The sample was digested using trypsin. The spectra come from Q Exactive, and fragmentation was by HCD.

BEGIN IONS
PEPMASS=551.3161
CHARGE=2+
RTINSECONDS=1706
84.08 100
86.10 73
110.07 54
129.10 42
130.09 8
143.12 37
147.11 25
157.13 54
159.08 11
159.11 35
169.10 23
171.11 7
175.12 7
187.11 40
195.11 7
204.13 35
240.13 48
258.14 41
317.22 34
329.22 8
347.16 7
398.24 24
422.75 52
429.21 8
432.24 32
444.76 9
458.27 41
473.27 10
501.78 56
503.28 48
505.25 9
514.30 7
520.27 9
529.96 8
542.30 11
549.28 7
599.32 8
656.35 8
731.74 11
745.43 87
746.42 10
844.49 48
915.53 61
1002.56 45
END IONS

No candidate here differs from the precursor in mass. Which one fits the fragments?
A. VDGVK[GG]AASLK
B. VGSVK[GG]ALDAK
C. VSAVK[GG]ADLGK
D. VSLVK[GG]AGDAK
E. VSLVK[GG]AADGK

C; VSAVK[GG]ADLGK.

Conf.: 0.99
Marked peaks: imm(K-NH3) (84.08), y6 (745.43), imm(L/I) (86.10), y8 (915.53), y9^2 (501.78), y7^2 (422.75), y7 (844.49), y5 (503.28), b3-H2O (240.13), y9 (1002.56), y1-H2O (129.10), b3 (258.14), y8^2 (458.27), b2 (187.11), internal-AV-CO (143.12), a2 (159.11), y2 (204.13), y3 (317.22), y4 (432.24), y1 (147.11), b2-H2O (169.10), internal-K[GG]ADL (542.30), internal-SA (159.08), y1-NH3 (130.09), internal-K[GG]AD (429.21), internal-AV (171.11)